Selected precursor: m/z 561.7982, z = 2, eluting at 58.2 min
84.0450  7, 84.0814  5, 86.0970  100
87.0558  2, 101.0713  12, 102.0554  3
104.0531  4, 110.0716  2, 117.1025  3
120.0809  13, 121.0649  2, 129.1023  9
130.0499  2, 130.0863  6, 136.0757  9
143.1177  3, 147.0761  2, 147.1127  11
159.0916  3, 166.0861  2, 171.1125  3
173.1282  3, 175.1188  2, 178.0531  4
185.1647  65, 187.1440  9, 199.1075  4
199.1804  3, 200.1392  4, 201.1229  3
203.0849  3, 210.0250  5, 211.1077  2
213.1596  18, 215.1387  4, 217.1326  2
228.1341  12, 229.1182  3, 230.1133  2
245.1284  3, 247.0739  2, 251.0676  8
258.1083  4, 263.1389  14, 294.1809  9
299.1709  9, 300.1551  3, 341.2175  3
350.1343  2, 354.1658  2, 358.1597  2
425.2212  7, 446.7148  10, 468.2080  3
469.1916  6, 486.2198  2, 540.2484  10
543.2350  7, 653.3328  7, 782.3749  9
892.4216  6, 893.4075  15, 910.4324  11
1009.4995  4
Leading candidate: IVQEIDMFK, very strong
Chemical formula: C51H83N11O15S
Mass error: +2.5 ppm
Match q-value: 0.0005
Protein match: VWFC domain-containing protein (PLOB_00032963, A0ABN8P2I9)
Residues: 26-34
Species: Porites lobata
Precursor neutral mass: 1121.582 Da
Residues whose order the peaks leave open: none
Assigned peaks: 84.0450 imm E-H2O; 84.0814 imm K-NH3; 86.0970 imm L/I; 101.0713 imm Q; 102.0554 imm E; 104.0531 imm M; 120.0809 imm F; 129.1023 y1-H2O; 130.0863 y1-NH3; 147.1127 y1; 185.1647 a2; 200.1392 internal VQ-CO; 201.1229 internal ID-CO; 213.1596 b2; 228.1341 internal VQ; 229.1182 internal ID; 230.1133 internal QE-CO; 247.0739 internal DM; 258.1083 internal QE; 294.1809 y2; 341.2175 b3; 358.1597 internal EID; 425.2212 y3; 446.7148 y7-H2O^2; 486.2198 internal QEID; 540.2484 y4; 653.3328 y5; 782.3749 y6; 892.4216 y7-H2O; 893.4075 y7-NH3; 910.4324 y7; 1009.4995 y8

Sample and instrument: The sample derives from Porites lobata. Recorded for this sample: material: coral fragment; extract: host S9 post-mitochondrial protein fraction, tryptic digest. Protein digestion was performed with trypsin. Fragment spectra were generated by HCD and measured on Q Exactive.